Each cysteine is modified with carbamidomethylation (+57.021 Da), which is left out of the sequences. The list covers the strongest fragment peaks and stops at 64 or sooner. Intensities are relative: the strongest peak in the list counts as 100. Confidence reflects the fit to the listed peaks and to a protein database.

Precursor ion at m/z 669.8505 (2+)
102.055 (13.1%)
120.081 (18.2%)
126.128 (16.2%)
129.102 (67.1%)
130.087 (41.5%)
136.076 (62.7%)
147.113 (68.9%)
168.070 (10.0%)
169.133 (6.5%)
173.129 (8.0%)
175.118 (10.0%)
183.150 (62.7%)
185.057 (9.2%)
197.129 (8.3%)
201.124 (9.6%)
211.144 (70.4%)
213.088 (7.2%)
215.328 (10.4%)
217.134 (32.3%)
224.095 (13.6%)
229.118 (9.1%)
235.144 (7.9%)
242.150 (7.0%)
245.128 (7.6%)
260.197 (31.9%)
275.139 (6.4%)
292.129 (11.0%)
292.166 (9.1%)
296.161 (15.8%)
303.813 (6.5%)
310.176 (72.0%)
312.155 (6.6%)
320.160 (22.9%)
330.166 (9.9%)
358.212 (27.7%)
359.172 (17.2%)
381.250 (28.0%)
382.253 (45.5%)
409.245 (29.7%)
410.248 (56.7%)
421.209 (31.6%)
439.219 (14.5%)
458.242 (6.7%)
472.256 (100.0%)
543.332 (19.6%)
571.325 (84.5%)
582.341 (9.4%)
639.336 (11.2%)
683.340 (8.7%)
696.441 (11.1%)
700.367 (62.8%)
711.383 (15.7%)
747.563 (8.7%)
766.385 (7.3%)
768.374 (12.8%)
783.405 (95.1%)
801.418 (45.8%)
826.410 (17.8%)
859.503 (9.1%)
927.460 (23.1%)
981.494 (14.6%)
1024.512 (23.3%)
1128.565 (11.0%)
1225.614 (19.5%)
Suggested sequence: PLFNTDYDILK
Assignment confidence: confident, 99%
Modified residues: none; Monoisotopic mass: 1337.6867 Da; Mass error: -0.2 ppm; Matched intensity: 35%; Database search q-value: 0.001; Protein match: DNA polymerase delta subunit 3 (Pold3, Q9EQ28); Termini: one end was not made by the enzyme; Order not fixed by the main ion series: P1-L2, T5-I9
Peak labels:
| m/z | ion |
|---|---|
| 147.113 | y1 |
| 260.197 | y2 |
| 981.494 | y8 |
| 1128.565 | y9 |
| 211.144 | b2 |
| 358.212 | b3 |
| 472.256 | b4 |
| 129.102 | y1-H2O |
| 130.087 | y1-NH3 |
| 183.150 | a2 |
| 120.081 | imm. F |
| 136.076 | imm. Y |

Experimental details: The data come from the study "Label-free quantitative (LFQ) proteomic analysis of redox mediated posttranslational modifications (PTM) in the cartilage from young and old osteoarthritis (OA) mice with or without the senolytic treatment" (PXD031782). Organism of origin: Mus musculus. Sample details: strain: C57BL/6; material: knee joint cartilage; health: osteoarthritis (anterior cruciate ligament transection). The proteins had been digested by trypsin. The experiment used Q Exactive HF as its mass spectrometer.